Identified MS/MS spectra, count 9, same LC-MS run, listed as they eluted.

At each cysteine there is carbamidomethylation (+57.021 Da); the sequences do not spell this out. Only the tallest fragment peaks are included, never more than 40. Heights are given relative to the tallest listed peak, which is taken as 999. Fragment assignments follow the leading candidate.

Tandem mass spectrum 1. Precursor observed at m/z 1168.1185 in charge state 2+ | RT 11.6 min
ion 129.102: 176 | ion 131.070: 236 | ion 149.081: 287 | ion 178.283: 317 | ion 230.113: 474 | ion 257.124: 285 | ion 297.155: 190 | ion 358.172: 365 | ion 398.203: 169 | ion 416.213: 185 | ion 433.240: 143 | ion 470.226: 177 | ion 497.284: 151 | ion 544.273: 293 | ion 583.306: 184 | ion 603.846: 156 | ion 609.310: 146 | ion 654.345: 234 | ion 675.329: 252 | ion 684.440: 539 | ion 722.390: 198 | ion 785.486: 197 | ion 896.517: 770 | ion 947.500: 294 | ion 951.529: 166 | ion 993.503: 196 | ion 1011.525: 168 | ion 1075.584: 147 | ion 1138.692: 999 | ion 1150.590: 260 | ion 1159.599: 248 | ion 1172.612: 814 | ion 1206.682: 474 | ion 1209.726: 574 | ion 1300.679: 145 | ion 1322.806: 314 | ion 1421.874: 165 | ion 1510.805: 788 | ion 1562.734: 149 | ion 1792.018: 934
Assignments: y4 at 497.28 | y6 at 722.39 | y8 at 947.50 | y10 at 1172.61 | y11 at 1300.68 | y13 at 1510.81 | p-NH3^2 at 1159.60
Candidates, best first: {"LQQQAQQPLQPQPQPQPQPR": "90%"}
Probably mixed in: SVTQQPGSEVIAPQKTPAQLKK/2 at m/z 1168.15, with b4 at 416.21 | b5 at 544.27 | y6 at 684.44 | y7 at 785.49 | y10 at 1138.69 | y11 at 1209.73 | y12 at 1322.81 | y13 at 1421.87 | y17 at 1792.02

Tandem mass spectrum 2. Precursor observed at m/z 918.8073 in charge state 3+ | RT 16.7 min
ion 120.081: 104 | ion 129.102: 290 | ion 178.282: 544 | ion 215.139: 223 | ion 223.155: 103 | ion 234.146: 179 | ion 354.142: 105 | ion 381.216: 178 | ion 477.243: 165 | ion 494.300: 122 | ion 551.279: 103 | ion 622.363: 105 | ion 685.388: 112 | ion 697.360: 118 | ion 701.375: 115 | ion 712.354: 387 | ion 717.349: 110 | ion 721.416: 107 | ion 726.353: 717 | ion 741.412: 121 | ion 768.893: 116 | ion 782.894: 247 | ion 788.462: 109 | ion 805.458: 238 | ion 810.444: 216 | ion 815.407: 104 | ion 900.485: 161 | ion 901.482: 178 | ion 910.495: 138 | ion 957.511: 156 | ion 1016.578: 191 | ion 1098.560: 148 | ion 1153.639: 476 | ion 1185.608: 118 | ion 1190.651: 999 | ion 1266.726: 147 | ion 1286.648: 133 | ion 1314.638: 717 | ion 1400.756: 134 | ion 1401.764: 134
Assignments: y2 at 234.15 | y3 at 381.22 | y4 at 494.30 | y5 at 622.36 | y10 at 1190.65 | b7 at 815.41 | b10 at 1098.56 | b12 at 1314.64 | b13^2 at 726.35 | b14^2 at 782.89 | y1-H2O at 129.10 | b13-H2O^2 at 717.35 | a2 at 215.14 | a12 at 1286.65 | internal-SEH at 354.14 | internal-PDEKVQ at 697.36 | imm. F at 120.08
Candidates, best first: {"EISQSRNPSVSEHLPDEKVQLFSK": "90%"}
Probably mixed in: LDKSQIHDIVLVGGSTR/2 at m/z 919.51, with y5 at 477.24 | b6 at 685.39 | y10 at 1016.58 | y11 at 1153.64 | y12 at 1266.73

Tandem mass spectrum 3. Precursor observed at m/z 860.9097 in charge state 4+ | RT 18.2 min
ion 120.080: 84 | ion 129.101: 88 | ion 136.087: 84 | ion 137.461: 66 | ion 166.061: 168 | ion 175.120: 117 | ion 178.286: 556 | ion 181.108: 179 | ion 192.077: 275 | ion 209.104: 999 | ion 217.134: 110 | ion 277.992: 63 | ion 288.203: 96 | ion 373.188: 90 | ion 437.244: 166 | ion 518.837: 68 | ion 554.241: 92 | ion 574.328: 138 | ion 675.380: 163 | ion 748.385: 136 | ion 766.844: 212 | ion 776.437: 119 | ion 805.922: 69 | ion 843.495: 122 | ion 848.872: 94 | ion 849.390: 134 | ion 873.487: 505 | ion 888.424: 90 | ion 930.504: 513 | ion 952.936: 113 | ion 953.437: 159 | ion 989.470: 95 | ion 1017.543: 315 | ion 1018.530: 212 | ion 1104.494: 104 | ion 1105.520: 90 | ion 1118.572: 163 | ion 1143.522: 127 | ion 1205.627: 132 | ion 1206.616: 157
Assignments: y1 at 175.12 | y2 at 288.20 | y5 at 574.33 | y6 at 675.38 | y7 at 776.44 | y8 at 873.49 | y8^2 at 437.24 | y9 at 930.50 | y10 at 1017.54 | y11 at 1118.57 | y12 at 1205.63 | b2 at 209.10 | b17^2 at 952.94 | y21-NH3^2 at 1105.52 | a2 at 181.11 | internal-PFQ at 373.19 | internal-PSHTM at 554.24 | imm. F at 120.08 | b17^2 iso1 at 953.44
Candidates, best first: {"AHPFQNMSSTIHPSHTMPSFSTSGPTTSQAIR": "90%"}

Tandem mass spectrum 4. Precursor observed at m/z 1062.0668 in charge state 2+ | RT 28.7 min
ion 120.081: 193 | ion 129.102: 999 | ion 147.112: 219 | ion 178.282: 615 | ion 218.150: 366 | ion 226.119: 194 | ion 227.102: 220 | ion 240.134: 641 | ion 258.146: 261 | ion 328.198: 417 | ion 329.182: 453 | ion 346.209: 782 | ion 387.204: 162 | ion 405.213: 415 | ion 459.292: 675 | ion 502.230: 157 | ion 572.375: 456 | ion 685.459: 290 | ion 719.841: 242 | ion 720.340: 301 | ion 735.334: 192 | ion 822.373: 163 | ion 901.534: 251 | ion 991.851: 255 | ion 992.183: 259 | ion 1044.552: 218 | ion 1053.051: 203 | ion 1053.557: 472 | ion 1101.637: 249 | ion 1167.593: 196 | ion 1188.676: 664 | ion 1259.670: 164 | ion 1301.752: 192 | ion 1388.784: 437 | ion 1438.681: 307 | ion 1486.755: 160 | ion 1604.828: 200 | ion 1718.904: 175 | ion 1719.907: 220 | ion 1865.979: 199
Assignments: y1 at 147.11 | y2 at 218.15 | y3 at 346.21 | y4 at 459.29 | y5 at 572.38 | y6 at 685.46 | y8 at 901.53 | y10 at 1101.64 | y11 at 1188.68 | y12 at 1301.75 | y13 at 1388.78 | y16 at 1718.90 | y17 at 1865.98 | b2 at 258.15 | b3 at 405.21 | b6 at 735.33 | b7 at 822.37 | b13 at 1438.68 | b13^2 at 719.84 | y1-H2O at 129.10 | y3-H2O at 328.20 | y3-NH3 at 329.18 | b2-H2O at 240.13 | b3-H2O at 387.20 | b4-NH3 at 502.23 | p-H2O^2 at 1053.05 | p-NH3^2 at 1053.56 | imm. F at 120.08 | b13^2 iso1 at 720.34 | y16 iso1 at 1719.91
Candidates, best first: {"EKFNSESLSSLTDILIQAK": "99%"}

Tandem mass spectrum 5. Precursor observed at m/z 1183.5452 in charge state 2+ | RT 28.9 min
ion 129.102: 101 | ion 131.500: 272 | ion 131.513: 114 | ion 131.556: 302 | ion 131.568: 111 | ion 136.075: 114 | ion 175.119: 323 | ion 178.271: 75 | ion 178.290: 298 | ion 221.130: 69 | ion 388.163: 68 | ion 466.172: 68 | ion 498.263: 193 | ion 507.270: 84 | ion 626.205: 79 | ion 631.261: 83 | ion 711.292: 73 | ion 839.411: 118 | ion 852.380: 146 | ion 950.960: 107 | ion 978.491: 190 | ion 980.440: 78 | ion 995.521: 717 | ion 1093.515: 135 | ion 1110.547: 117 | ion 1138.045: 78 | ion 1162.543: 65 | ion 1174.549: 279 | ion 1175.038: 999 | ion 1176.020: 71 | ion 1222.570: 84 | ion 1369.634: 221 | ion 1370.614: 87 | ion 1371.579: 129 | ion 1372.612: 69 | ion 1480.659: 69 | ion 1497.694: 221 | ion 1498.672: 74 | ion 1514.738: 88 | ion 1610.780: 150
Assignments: y1 at 175.12 | y4 at 507.27 | y8 at 995.52 | y9 at 1110.55 | y12 at 1514.74 | y15^2 at 950.96 | b4 at 466.17 | b5 at 626.21 | b7 at 852.38 | b8 at 980.44 | b11 at 1371.58 | y8-NH3 at 978.49 | y9-NH3 at 1093.52 | y10-NH3 at 1222.57 | y11-NH3 at 1369.63 | y12-NH3 at 1497.69 | y13-NH3 at 1610.78 | p-H2O^2 at 1174.55 | p-NH3^2 at 1175.04 | imm. Y at 136.08
Candidates, best first: {"YGMNCLIQFEDFANRNAFR": "90%"}

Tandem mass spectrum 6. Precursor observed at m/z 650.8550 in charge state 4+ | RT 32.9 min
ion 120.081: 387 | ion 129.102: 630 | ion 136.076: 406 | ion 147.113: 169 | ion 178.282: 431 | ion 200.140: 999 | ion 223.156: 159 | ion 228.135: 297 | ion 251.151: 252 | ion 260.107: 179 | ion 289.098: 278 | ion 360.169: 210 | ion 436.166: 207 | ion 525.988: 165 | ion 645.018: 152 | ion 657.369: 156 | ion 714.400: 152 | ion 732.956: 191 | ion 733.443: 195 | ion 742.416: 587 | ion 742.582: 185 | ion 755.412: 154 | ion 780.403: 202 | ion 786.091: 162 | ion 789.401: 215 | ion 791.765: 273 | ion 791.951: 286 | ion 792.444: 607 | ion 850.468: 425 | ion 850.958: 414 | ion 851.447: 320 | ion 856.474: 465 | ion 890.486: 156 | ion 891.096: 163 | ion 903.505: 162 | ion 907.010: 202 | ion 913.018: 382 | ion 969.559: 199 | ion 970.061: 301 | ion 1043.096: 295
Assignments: y3 at 360.17 | y11^2 at 657.37 | y13^2 at 742.42 | y14^2 at 791.95 | y15^2 at 856.47 | y16^2 at 913.02 | y17^2 at 969.56 | y18^2 at 1043.10 | y20^3 at 791.77 | b2 at 228.14 | a2 at 200.14 | internal-CQF at 436.17 | imm. F at 120.08 | y17^2 iso1 at 970.06
Candidates, best first: {"NICQFLLEVGIVKEEQLKVHGF": "90%"}

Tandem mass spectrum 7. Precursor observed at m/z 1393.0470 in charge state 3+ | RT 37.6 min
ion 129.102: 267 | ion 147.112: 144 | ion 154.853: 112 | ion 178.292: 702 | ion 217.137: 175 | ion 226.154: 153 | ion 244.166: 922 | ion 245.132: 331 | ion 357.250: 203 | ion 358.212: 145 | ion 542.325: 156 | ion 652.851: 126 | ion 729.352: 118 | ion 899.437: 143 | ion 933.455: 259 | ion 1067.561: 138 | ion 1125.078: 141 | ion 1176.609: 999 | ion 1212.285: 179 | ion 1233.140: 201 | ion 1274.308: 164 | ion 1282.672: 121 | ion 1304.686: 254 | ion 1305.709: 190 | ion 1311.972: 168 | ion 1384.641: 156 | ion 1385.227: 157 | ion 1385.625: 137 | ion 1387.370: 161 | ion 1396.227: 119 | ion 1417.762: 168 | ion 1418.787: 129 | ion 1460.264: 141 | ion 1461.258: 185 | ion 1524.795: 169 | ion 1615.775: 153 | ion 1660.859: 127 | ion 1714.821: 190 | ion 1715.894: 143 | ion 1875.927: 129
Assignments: y1 at 147.11 | y2 at 244.17 | y3 at 357.25 | y5 at 542.33 | y10 at 1176.61 | y11 at 1304.69 | y11^2 at 652.85 | y12 at 1417.76 | y18^2 at 1067.56 | y19^2 at 1125.08 | y25^2 at 1460.26 | y28^2 at 1660.86 | b2 at 245.13 | b3 at 358.21 | b7 at 729.35 | b14 at 1615.78 | b15 at 1714.82 | y1-H2O at 129.10 | y2-H2O at 226.15 | y29-H2O^2 at 1715.89 | b16-H2O^2 at 899.44 | a2 at 217.14 | p-NH3^3 at 1387.37
Candidates, best first: {"MLLADQGQSWKEEVVTIDTWMQGLLKPTCLYGQLPK": "90%"}

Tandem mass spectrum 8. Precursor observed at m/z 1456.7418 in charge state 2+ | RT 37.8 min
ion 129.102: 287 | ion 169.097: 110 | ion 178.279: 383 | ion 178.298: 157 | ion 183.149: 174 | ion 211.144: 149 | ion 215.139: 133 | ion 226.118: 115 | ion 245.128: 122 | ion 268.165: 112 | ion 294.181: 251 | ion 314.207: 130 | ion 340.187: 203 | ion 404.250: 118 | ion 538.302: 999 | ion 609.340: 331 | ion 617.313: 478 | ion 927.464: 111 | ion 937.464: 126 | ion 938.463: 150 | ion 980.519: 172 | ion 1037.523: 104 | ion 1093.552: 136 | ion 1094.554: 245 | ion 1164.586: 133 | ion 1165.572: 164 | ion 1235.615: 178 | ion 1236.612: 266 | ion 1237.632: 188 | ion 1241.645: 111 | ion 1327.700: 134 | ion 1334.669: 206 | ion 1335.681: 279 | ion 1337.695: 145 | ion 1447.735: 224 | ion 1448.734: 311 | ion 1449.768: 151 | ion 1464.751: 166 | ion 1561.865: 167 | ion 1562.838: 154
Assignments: y2 at 294.18 | y4 at 538.30 | y5 at 609.34 | y9 at 980.52 | y12 at 1327.70 | y13 at 1464.75 | b3 at 314.21 | b23^2 at 1236.61 | y1-H2O at 129.10 | p-H2O^2 at 1447.74 | internal-VAP at 268.17
Candidates, best first: {"VLTLSEDSPYETLHSFISNAVAPFFK": "90%"}

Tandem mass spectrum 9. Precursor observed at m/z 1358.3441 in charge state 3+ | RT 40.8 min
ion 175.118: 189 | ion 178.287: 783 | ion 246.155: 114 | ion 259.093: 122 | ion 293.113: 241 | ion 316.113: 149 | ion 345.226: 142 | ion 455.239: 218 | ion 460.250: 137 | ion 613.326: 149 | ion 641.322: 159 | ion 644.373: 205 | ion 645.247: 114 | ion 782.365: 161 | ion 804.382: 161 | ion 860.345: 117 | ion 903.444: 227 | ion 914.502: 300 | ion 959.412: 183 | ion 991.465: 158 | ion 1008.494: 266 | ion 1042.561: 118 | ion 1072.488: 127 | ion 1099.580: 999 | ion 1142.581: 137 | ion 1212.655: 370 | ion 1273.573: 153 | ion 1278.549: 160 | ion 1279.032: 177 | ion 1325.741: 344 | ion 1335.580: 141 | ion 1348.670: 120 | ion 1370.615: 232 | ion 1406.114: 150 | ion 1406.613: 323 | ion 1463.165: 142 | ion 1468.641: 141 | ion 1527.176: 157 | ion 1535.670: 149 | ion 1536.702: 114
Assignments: y1 at 175.12 | y2 at 246.16 | y3 at 345.23 | y4 at 460.25 | y6 at 644.37 | y9 at 914.50 | y10 at 1042.56 | y11 at 1099.58 | y12 at 1212.66 | y13 at 1325.74 | y22^2 at 1142.58 | b9 at 1008.49 | b9-NH3 at 991.47
Candidates, best first: {"AFVGWYNGLPENQELAPDLSCDTAVILGQGNVALDVAR": "90%"}

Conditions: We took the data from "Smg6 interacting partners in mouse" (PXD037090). The sample is from Mus musculus. Conditions of this sample: material: chromatoid body from testis; genotype: Smg6 germ-cell conditional knockout (Ngn3-Cre); extract: DDX4 immunoprecipitation (chromatoid body isolation). The proteins were cleaved with trypsin. Recorded with HCD fragmentation (instrument: LTQ Orbitrap Elite).